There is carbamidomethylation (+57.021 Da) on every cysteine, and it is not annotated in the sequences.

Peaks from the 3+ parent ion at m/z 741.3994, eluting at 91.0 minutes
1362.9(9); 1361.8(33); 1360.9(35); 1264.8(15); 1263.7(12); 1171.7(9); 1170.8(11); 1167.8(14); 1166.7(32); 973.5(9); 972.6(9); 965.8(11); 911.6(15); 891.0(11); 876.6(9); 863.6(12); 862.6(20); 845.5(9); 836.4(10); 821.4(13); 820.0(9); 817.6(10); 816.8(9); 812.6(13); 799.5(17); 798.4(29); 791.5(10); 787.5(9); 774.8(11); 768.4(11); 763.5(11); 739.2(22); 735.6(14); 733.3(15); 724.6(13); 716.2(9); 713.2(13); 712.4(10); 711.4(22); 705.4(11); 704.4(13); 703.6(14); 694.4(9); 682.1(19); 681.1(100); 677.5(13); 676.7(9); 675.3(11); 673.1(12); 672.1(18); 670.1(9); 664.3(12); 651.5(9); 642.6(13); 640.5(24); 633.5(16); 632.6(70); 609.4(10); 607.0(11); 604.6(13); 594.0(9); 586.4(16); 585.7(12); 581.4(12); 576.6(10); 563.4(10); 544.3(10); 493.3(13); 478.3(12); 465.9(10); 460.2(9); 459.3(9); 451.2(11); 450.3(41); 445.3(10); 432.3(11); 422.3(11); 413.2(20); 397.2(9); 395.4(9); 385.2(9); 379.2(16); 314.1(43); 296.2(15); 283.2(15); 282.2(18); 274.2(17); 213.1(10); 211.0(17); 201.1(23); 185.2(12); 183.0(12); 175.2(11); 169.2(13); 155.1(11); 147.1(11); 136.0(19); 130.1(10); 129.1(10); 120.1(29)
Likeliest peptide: EALVPAPLAPPPSALSAFSSSGR - 0.99
Modified residues: none; Chemical formula: C100H160N26O31; Calculated monoisotopic mass: 2221.1743 Da; Error: +0.9 ppm; Matched intensity: 42%; Bond coverage: 14 of 22; Protein's organism: Toxoplasma gondii; Neutral mass: 2221.176 Da
Ion assignments:
120.1 imm F
175.2 y1+
201.1 b2+
314.1 b3+
395.4 b4-H2O+
413.2 b4+
493.3 y5+
563.4 b6-H2O+
581.4 b6+
632.6 y13++
640.5 y6+
681.1 y14++
711.4 y7+
712.4 y7+ M+1
713.2 b15++
791.5 b8+
798.4 y8+
799.5 y8+ M+1
821.4 y17++
862.6 b9+
863.6 b9+ M+1
911.6 y9+
1166.7 y12+
1167.8 y12+ M+1
1263.7 y13+
1360.9 y14+
1361.8 y14+ M+1

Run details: The biological source of the sample is Toxoplasma gondii. Proteolytic enzyme: trypsin. Data were collected on Orbitrap Eclipse. Fragment m/z values are accurate only to about 0.5.